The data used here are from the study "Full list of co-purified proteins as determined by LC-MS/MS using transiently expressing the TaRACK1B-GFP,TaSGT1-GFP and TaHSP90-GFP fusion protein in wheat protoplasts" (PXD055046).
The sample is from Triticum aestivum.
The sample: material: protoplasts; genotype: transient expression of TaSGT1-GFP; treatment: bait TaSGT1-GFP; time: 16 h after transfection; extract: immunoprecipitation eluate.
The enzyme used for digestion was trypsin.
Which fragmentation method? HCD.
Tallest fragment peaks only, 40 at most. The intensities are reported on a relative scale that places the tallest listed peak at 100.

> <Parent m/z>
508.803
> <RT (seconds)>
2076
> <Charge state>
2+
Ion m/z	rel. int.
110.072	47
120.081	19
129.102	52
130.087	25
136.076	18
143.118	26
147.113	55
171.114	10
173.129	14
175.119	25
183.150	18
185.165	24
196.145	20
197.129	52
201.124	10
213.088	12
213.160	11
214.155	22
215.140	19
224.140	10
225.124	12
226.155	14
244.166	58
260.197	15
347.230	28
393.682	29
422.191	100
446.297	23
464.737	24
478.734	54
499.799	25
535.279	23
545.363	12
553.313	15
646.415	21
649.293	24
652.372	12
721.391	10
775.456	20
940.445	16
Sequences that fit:
  QLETVVSLK - 0.99
Mods: none
Formula: C45H81N11O15
Calculated mass: 1015.5914 Da
Share of listed intensity explained: 34%
Neutral mass: 1015.591 Da
Peak identities: 129.102 is y1-H2O, 130.087 is y1-NH3, 147.113 is y1, 214.155 is a2, 215.140 is y4-NH3 2+, 224.140 is b2-H2O, 225.124 is b2-NH3, 260.197 is y2, 347.230 is y3, 446.297 is y4, 499.799 is parent-H2O 2+, 545.363 is y5, 646.415 is y6, 652.372 is b6-H2O, 775.456 is y7